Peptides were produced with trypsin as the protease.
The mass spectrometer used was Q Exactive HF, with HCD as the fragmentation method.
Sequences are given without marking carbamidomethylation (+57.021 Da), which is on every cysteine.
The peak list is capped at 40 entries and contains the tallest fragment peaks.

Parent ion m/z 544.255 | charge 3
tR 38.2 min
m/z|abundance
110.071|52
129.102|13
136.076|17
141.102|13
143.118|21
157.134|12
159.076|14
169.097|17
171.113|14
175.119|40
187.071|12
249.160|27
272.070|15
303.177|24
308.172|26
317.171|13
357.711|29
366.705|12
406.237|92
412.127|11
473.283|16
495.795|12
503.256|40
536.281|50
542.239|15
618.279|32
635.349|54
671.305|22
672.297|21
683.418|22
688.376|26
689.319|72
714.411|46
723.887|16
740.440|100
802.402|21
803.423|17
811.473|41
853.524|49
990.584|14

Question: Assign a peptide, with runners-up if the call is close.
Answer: [Gln->pyro-Glu]-QCASLQSAIADAEQR, 99%

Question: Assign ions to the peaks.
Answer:
y(1): 175.12
y(2): 303.18
y(4): 503.26
y(5): 618.28
y(6): 689.32
y(7): 802.40
b(2): 272.07
y(6)-H2O: 671.31
y(6)-NH3: 672.30
b(4)-H2O: 412.13

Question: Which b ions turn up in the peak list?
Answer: b2.

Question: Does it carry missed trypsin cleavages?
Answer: None were missed.

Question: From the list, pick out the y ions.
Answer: y1, y2, y4, y5, y6 and y7.

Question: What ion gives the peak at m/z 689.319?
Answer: The annotation at m/z 689.319 is y(6), which stands for the last 6 residues (ADAEQR), charge 1+.